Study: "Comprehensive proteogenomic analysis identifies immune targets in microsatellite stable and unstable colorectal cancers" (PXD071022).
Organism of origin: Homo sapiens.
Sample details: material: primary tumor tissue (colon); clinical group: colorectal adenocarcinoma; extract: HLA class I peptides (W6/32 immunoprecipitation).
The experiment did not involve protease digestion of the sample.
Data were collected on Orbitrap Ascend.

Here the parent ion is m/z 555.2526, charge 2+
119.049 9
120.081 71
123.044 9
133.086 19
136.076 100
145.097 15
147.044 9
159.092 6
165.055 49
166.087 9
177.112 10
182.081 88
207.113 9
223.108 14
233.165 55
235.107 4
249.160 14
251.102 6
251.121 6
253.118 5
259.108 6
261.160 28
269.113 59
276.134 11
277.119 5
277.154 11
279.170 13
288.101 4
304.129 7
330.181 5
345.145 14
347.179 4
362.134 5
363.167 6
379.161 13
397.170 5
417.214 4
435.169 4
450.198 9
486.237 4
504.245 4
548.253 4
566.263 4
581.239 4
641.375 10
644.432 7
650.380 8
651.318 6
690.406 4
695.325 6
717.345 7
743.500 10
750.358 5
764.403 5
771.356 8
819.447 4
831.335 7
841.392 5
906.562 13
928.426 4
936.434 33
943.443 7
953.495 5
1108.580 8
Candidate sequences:
- LFMSSFQSY - 0.99
Modified residues: none
Chemical formula: C52H72N10O15S
Precursor error: +0.6 ppm
Matched intensity: 55%
Backbone bonds with an ion: 5 of 8
Labelled peaks: Imm-F at 120.08 | Imm-Y at 136.08 | y1 at 182.08 | internal-SF-CO at 207.11 | a2 at 233.17 | internal-SF at 235.11 | y2-H2O at 251.10 | b2 at 261.16 | y2 at 269.11 | internal-FQ at 276.13 | internal-SFQ at 363.17 | y3-H2O at 379.16 | y3 at 397.17 | internal-SSFQ at 450.20 | b5-H2O at 548.25 | b5 at 566.26 | b6-H2O at 695.33 | y7-H2O at 831.34 | b7 at 841.39 | b8 at 928.43